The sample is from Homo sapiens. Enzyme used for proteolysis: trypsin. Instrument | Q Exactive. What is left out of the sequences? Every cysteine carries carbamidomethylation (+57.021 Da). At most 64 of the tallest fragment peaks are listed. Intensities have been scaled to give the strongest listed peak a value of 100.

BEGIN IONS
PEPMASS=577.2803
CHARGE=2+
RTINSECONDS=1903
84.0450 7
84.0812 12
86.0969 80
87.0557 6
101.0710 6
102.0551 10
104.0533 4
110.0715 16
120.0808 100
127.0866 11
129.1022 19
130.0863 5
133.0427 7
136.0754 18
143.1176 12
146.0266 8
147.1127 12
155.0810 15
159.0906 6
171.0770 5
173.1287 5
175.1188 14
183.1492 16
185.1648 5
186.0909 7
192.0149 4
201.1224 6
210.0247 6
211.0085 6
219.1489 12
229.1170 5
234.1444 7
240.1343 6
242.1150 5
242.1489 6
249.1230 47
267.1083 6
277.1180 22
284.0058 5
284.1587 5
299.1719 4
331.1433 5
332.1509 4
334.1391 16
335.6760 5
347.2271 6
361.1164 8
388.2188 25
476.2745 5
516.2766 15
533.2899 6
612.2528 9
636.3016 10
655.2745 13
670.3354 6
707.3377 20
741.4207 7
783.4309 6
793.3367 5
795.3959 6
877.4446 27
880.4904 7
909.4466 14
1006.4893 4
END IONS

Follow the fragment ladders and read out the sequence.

The uncharged mass of the precursor at m/z 577.2803 (2+) is 1152.546 Da.

y ladder, read from the C-terminal end, beginning with water plus a proton (19.018):
y1 147.1127: +128.0949 = K
y2 234.1444: +87.0317 = S
y3 347.2271: +113.0827 = L/I
y4 476.2745: +129.0474 = E
y5 636.3016: +160.0271 = C(+57.02)
y6 707.3377: +71.0361 = A
y8 877.4446: +170.1069 = possibly A + V, or G + L/I
y9 1006.4893: +129.0447 = E
The gap from the last y ion to the whole peptide (MH+) is 147.06, which corresponds to F

The b ions, taken from the N-terminus, build up from a proton (1.007):
b2 277.1180: +276.1107 = possibly E + F
b3 334.1391: +57.0211 = G

b 334.1391 plus y 707.3377 differs from the neutral mass plus two protons by 113.08 = L/I

This spectrum was matched to FEGIACEISK, which has a computed mass of 1152.549 Da. Note that the steps do not separate L from I.

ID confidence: 0.99
Explained peaks:
* 120.08 = Imm-F
* 86.10 = Imm-L/I
* 249.12 = a(2)
* 877.44 = y(8)
* 277.12 = b(2)
* 707.34 = y(6)
* 129.10 = y(1)-H2O
* 334.14 = b(3)
* 147.11 = y(1)
* 84.08 = Imm-K-NH3
* 102.06 = Imm-E
* 636.30 = y(5)
* 361.12 = internal ACE
* 133.04 = Imm-C(cam)
* 84.05 = Imm-E-H2O
* 234.14 = y(2)
* 347.23 = y(3)
* 242.15 = internal GIA
* 201.12 = internal IS
* 130.09 = y(1)-NH3
* 476.27 = y(4)
* 173.13 = internal IS-CO
* 1006.49 = y(9)